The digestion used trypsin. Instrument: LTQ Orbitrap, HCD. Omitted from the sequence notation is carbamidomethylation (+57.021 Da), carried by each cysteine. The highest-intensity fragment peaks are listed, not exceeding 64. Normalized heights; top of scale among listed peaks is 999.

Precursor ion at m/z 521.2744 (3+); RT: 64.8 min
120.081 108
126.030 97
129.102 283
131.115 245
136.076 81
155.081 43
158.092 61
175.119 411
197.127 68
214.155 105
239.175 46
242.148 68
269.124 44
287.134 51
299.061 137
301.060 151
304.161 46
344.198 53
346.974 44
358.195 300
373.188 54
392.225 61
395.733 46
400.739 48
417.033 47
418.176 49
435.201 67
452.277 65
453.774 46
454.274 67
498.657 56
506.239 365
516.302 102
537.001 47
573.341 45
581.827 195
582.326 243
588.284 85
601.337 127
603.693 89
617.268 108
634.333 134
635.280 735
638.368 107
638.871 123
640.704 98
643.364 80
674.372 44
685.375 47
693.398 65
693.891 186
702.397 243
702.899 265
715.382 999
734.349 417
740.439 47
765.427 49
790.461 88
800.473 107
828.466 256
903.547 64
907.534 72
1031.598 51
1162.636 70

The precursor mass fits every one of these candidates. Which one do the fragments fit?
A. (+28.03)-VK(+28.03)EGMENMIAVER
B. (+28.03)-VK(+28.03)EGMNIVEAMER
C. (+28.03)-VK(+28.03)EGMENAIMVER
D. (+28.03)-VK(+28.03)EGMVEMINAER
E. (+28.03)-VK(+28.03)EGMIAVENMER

B, i.e. (+28.03)-VK(+28.03)EGMNIVEAMER.

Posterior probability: 0.90
Peak labels:
158.092 y1-NH3
175.119 y1
287.134 y2-NH3
304.161 y2
358.195 b6²⁺
418.176 y3-NH3
435.201 y3
506.239 y4
573.341 a5
601.337 b5
617.268 y5-H2O
635.280 y5
715.382 b6
734.349 y6
800.473 a7
828.466 b7